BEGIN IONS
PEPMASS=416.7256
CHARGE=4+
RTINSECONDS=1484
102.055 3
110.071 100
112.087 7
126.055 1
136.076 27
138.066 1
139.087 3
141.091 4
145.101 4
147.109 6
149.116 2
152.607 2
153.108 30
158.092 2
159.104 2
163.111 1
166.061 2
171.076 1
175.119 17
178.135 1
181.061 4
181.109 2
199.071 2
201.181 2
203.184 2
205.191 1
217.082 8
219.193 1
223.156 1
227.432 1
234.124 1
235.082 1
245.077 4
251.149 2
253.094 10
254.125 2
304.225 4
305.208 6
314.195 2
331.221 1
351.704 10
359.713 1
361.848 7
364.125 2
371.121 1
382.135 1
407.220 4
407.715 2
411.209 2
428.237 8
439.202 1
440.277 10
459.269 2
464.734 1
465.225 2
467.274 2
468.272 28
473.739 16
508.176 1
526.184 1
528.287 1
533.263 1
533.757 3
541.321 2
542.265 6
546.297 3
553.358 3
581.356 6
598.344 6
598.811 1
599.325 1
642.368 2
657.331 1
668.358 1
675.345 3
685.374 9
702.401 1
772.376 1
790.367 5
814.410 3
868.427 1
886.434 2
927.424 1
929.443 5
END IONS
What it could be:
1. [iTRAQ8plex]-YLHDESGLNRR [99%]
Modified residues: an iTRAQ 8-plex tag on the N-terminus
Calculated monoisotopic mass: 1662.8745 Da
Precursor error: -0.7 ppm
Share of listed intensity explained: 72%
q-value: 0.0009
Source protein: Septin (SEPTIN2, A0A452G8J5)
Observed mass: 1662.873 Da
Order not fixed by the main ion series: D4-E5, S6-N9
Matched peaks:
mz,ion
102.055,imm. E
110.071,imm. H
112.087,imm. R-NH3
136.076,imm. Y
158.092,y1-NH3+
175.119,y1+
199.071,int. ES-H2O
217.082,int. ES
223.156,int. LH-CO
245.077,int. DE
251.149,int. LH
253.094,int. HD
314.195,y2-NH3+
331.221,y2+
351.704,y6++
359.713,b3++
361.848,y9+++
364.125,int. HDE-H2O
382.135,int. HDE
407.220,y7-H2O++
407.715,y7-NH3++
428.237,y3-NH3+
440.277,a1+
464.734,y8-H2O++
465.225,y8-NH3++
468.272,b1+
473.739,y8++
533.263,y9-H2O++
533.757,y9-NH3++
541.321,y4-NH3+
542.265,y9++
581.356,b2+
598.344,y5-NH3+
598.811,y10++
685.374,y6-NH3+
702.401,y6+
814.410,y7-NH3+
929.443,y8-NH3+

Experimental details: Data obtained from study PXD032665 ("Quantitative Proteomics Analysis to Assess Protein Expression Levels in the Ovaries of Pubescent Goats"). The sample material stems from Capra hircus. Sample details: strain: Anhui white goat; material: ovary; itraq mix: prepubertal and pubertal ovaries. Proteins were digested with trypsin. Spectra were acquired on Q Exactive HF.